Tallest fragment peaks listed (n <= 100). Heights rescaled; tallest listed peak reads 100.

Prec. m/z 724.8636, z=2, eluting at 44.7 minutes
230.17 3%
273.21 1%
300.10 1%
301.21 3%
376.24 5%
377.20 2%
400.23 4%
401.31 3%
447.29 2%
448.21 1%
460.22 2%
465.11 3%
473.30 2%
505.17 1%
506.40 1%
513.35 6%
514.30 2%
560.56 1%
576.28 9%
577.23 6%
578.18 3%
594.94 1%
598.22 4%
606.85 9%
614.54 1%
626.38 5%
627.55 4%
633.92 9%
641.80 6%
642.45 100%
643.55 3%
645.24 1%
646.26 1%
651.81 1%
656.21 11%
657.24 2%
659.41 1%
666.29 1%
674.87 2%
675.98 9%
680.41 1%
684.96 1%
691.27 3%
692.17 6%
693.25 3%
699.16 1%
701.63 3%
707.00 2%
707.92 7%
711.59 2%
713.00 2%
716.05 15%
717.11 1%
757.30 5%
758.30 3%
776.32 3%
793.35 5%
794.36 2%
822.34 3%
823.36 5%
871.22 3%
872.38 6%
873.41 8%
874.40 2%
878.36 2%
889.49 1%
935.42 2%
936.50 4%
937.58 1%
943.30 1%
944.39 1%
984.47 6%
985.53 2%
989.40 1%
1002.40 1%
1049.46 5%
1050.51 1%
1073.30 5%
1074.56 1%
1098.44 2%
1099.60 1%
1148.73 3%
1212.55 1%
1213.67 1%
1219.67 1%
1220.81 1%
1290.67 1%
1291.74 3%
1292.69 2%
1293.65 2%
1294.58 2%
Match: (tmt)-DDPVTNLNNAF, highly likely
Chemical formula: C60[13C]4H98N15[15N]O22
Calculated mass: 1447.7146 Da
Error: -1.4 ppm
Intensity explained: 19%
Bond coverage: 5 of 10
Neutral mass: 1447.713 Da
Ions assigned:
mz,ion
465.11,y4
656.21,b4
657.24,b4 isotope
692.17,y6
693.25,y6 isotope
716.05,p-H2O 2+
757.30,b5
758.30,b5 isotope
776.32,y7-NH3
793.35,y7
794.36,y7 isotope
871.22,b6
984.47,b7
985.53,b7 isotope
1098.44,b8
1099.60,b8 isotope

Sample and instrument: Origin (species): Homo sapiens. Sample conditions: material: cells (streptavidin-enriched proximity-labeled proteins); genotype: doxycycline-inducible AT1R-APEX overexpression; extract: biotin-streptavidin enrichment; method: TMT multiplexed labeling, Orbitrap. Proteins were cut into peptides with trypsin. The fragmentation method was CID. The fragment scans are low resolution (about ±0.5 m/z).